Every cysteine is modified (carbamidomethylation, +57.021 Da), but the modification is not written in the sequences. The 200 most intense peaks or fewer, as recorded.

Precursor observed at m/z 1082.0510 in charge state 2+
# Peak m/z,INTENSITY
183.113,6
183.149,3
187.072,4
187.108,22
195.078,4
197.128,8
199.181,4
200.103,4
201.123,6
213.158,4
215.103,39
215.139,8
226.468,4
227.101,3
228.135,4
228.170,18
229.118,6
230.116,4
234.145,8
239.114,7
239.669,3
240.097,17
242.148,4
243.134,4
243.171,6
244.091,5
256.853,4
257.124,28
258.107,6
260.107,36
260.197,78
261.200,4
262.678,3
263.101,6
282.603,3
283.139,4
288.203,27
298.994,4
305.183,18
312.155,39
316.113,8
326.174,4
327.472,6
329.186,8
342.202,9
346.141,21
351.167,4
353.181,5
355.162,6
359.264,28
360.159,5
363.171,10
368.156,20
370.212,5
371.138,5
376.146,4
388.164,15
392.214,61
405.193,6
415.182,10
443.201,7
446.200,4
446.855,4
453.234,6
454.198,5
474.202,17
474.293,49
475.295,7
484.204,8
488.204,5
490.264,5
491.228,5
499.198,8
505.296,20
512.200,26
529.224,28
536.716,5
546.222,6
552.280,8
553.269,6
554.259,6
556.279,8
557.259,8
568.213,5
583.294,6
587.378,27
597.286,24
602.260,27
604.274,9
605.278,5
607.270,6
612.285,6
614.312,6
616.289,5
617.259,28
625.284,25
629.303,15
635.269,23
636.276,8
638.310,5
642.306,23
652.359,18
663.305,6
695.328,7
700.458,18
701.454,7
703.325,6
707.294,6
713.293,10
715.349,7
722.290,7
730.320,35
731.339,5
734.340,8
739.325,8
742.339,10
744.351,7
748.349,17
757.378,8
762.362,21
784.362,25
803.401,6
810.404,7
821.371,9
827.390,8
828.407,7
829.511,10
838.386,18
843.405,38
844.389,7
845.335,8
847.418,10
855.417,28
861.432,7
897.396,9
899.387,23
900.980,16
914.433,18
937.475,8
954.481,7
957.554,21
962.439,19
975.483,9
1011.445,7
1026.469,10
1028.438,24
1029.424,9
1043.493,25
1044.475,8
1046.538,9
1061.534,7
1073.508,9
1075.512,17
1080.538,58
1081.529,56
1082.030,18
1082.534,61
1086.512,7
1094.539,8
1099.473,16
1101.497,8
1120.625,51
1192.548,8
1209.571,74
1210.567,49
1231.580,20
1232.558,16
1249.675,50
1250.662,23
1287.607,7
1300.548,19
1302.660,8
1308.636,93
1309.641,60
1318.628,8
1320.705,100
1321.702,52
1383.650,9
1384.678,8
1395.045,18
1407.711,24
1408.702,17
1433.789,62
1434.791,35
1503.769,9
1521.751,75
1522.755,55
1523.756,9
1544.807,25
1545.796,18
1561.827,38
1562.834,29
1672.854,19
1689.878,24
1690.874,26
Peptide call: DVMQQQLAEYQELLDVKL
Posterior probability: 99%
Modifications: none | Formula: C95H155N23O32S | Calculated monoisotopic mass: 2162.0929 Da | Precursor error: -2.5 ppm | Matched intensity: 31% | Cleavages seen: 15 of 17 | From protein: Lamin-B2 (LMNB2, Q03252) | Precursor neutral mass: 2162.087 Da | Residues whose order the peaks leave open: D1-V2, K17-L18
Peak assignments: 187.108: a2; 215.103: b2; 243.171: y2-NH3; 260.197: y2; 261.200: y2 iso1; 342.202: internal LLD; 346.141: b3; 359.264: y3; 388.164: internal MQQ; 474.202: b4; 474.293: y4; 475.295: y4 iso1; 587.378: y5; 602.260: b5; 700.458: y6; 713.293: b6-NH3; 730.320: b6; 829.511: y7; 843.405: b7; 900.980: y15-NH3++; 914.433: b8; 957.554: y8; 1026.469: b9-NH3; 1043.493: b9; 1120.625: y9; 1249.675: y10; 1320.705: y11; 1321.702: y11 iso1; 1433.789: y12; 1434.791: y12 iso1; 1544.807: y13-NH3; 1561.827: y13; 1562.834: y13 iso1

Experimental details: The sample was sourced from Homo sapiens. Sample conditions: run type: fraction series; material: cell lysate tryptic digest; method: 2D SCX-RP UHPLC-MS/MS, long gradients; fraction: SCX 10 mM salt step. For these spectra the fragmentation method was HCD.